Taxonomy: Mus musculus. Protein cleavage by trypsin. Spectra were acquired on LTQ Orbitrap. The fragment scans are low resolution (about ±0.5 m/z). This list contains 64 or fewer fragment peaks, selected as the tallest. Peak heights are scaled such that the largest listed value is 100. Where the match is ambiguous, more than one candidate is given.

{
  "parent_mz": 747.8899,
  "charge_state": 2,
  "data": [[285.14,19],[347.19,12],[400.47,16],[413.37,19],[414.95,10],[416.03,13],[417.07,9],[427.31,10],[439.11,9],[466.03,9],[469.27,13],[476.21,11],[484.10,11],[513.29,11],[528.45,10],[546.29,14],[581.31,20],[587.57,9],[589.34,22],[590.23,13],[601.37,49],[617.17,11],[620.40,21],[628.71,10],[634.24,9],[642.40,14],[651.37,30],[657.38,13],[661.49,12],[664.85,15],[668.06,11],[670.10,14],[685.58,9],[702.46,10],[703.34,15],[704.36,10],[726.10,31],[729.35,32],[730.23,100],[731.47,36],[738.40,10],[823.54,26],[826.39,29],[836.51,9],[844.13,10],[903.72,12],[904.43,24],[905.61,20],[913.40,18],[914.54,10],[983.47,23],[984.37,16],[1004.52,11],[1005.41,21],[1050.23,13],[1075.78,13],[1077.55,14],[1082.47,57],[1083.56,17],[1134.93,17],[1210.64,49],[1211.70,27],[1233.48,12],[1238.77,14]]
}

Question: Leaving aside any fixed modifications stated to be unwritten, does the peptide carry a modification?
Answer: Yes, the peptide has carbamidomethylation on the N-terminus and carbamidomethylation on C5.

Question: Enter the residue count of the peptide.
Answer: 12 residues.

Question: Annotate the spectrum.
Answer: 651.37 y5, 823.54 y7, 983.47 y8, 1082.47 y9, 1210.64 y10, 670.10 y11++, 285.14 b2, 413.37 b3, 729.35 b6, 1233.48 b10, 826.39 b7-H2O, 984.37 y8 isotope, 1083.56 y9 isotope, 1211.70 y10 isotope

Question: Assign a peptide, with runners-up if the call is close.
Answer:
  [+57.0215]-VKQVC[+57.0215]GDYLLSR (85%)

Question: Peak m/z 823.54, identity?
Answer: The peak at m/z 823.54 is assigned to y7, which represents the last 7 residues (GDYLLSR), charge 1+.

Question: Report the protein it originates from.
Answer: Influenza virus NS1A-binding protein homolog (Ivns1abp, Q920Q8), residues 117 to 128.

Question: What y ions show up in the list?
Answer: y5, y7, y8, y9, y10 and y11.